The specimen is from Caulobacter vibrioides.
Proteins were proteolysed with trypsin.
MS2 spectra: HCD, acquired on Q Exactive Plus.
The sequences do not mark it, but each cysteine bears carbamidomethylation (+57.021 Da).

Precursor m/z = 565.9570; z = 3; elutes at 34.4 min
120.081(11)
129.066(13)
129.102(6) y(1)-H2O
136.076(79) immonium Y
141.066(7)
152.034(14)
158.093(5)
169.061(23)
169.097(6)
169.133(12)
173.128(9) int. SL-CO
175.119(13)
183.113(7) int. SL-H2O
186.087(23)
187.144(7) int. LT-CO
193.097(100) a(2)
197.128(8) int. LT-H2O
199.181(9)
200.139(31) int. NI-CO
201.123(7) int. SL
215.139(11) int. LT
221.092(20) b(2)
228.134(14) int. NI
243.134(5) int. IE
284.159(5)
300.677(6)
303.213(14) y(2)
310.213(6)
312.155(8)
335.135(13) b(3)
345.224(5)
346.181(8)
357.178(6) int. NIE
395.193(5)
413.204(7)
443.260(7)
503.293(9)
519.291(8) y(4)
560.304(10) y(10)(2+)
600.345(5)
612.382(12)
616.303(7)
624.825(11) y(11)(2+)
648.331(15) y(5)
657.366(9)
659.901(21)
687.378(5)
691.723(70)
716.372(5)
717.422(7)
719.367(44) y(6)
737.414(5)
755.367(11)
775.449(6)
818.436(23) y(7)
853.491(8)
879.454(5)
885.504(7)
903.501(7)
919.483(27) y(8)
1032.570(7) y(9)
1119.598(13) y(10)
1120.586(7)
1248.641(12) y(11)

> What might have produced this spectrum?
GYNIESLTVAETDRK
Reliability: firm
Likely co-fragmented peptide: GQPVRDTGEPIRVPVGPGTLGR (4+, m/z 565.32): y(1) 175.119, b(2) 186.087, y(3) 345.224, y(5) 503.293, y(6) 600.345, y(7) 657.366, y(9) 853.491